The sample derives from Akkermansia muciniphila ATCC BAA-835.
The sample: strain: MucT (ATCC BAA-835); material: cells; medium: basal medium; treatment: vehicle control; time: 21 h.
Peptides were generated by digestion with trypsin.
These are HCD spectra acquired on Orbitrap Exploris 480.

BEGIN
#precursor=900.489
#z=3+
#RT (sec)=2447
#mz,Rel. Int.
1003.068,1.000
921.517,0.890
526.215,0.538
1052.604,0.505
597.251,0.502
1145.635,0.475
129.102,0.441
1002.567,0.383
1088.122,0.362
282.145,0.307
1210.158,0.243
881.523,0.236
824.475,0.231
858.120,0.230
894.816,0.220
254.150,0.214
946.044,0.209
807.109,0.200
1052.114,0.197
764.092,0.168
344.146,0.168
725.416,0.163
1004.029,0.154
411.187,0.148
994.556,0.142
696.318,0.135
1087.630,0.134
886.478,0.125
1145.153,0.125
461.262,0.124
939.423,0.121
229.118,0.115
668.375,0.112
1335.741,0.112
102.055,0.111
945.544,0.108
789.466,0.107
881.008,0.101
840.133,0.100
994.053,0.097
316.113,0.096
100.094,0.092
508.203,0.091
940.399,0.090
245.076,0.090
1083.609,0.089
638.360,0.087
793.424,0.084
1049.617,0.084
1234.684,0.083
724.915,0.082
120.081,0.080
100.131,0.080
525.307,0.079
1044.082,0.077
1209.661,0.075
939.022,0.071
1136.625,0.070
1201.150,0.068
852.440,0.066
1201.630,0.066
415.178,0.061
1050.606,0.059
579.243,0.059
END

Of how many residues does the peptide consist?
A total of 25 residues.

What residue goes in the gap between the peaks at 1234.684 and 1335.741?
The gap comes to 101.057. The residue that fits is threonine (T), residue mass 101.048.

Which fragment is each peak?
102.055 = imm(E); 129.102 = y1-H2O; 229.118 = int. VE; 245.076 = int. ED; 254.150 = a3; 282.145 = b3; 316.113 = int. EDA; 344.146 = int. VED; 411.187 = b4; 461.262 = y8^2; 508.203 = b5-H2O; 525.307 = y9^2; 526.215 = b5; 579.243 = b6-H2O; 597.251 = b6; 638.360 = y5; 668.375 = y12^2; 696.318 = b7; 724.915 = y13^2; 824.475 = y7; 881.008 = y16^2; 894.816 = precursor-NH3^3; 921.517 = y8; 939.423 = b9; 945.544 = y17^2; 946.044 = y17^2 isotope; 994.053 = y18-NH3^2; 994.556 = y18-NH3^2 isotope; 1002.567 = y18^2; 1049.617 = y9; 1052.114 = y19^2; 1087.630 = y20^2; 1136.625 = y21-NH3^2; 1145.153 = y21^2; 1201.150 = y22-NH3^2; 1209.661 = y22^2; 1234.684 = y11; 1335.741 = y12

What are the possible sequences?
[-17.0265]-QAVEDAVNEIAKITGQKPSVTYARK
How sure: 0.99

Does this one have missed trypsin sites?
2 (after K12 and R24).

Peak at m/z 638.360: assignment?
m/z 638.360: y5, the last 5 residues (TYARK), charge 1+.

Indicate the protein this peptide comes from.
Large ribosomal subunit protein uL5 (rplE, B2UQM3), residues 50 to 74.

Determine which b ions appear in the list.
b3, b4, b5, b6, b7 and b9.